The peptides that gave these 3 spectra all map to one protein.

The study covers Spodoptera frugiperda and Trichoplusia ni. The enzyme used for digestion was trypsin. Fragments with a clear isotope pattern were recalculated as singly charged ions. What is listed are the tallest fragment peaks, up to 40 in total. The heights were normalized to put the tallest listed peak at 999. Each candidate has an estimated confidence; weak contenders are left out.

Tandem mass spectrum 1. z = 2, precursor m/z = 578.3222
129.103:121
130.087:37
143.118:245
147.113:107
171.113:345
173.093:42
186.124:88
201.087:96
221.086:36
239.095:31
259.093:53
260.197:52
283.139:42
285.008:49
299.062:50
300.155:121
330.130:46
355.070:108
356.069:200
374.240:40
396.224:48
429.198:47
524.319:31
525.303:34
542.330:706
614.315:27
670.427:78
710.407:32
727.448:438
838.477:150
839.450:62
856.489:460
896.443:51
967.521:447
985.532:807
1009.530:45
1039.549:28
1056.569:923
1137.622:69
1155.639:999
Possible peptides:
* VAEEGKPANLK 0.99
Ions assigned: 129.103 is y1-18 | 130.087 is y1-17 | 143.118 is a2 | 147.113 is y1 | 171.113 is b2 | 173.093 is AE-28 internal | 186.124 is GK internal | 201.087 is AE internal | 259.093 is EE internal | 260.197 is y2 | 283.139 is PAN internal | 300.155 is b3 | 330.130 is AEE internal | 374.240 is y3 | 396.224 is PANL internal | 429.198 is b4 | 525.303 is y5-17 | 542.330 is y5 | 614.315 is b6 | 670.427 is y6 | 727.448 is y7 | 838.477 is y8-18 | 856.489 is y8 | 896.443 is b9 | 967.521 is y9-18 | 985.532 is y9 | 1009.530 is b10 | 1039.549 is y10-17 | 1056.569 is y10 | 1155.639 is prec

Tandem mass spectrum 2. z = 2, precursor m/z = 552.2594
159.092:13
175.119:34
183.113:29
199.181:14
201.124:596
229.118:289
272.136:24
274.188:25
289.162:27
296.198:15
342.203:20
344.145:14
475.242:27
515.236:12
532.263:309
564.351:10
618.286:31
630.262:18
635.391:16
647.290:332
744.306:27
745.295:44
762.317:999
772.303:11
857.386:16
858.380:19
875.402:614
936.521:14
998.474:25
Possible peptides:
* DLIDDGWNR 0.99
Ions assigned: 159.092 is imm W | 175.119 is y1 | 201.124 is a2 | 229.118 is b2 | 272.136 is y2-17 | 289.162 is y2 | 342.203 is b3 | 344.145 is IDD internal | 475.242 is y3 | 515.236 is y4-17 | 532.263 is y4 | 630.262 is y5-17 | 647.290 is y5 | 744.306 is y6-18 | 745.295 is y6-17 | 762.317 is y6 | 857.386 is y7-18 | 858.380 is y7-17 | 875.402 is y7

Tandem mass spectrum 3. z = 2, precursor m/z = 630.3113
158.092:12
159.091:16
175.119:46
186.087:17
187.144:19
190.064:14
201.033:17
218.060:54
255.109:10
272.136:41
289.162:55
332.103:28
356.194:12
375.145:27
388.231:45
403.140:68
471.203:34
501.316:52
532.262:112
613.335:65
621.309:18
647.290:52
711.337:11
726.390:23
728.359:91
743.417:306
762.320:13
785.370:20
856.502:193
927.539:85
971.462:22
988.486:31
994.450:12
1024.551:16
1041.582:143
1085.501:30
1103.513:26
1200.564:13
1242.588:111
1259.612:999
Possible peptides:
* RDLIDDGWNR 0.99
Ions assigned: 158.092 is y1-17 | 159.091 is imm W | 175.119 is y1 | 255.109 is b2-17 | 272.136 is b2 | 289.162 is y2 | 532.262 is y4 | 613.335 is b5 | 621.309 is prec-18^2 | 647.290 is y5 | 711.337 is b6-17 | 728.359 is b6 | 762.320 is y6 | 971.462 is b8 | 988.486 is y8 | 1085.501 is b9 | 1103.513 is y9 | 1259.612 is prec

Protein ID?
Putative rRNA methyltransferase (LOC113506023, A0A7E5WV27, Trichoplusia ni).

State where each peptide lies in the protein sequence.
VAEEGKPANLK (576-586), RDLIDDGWNR (667-676), DLIDDGWNR (668-676).

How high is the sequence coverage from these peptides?
The coverage comes to 21 of 848 residues, or 2%.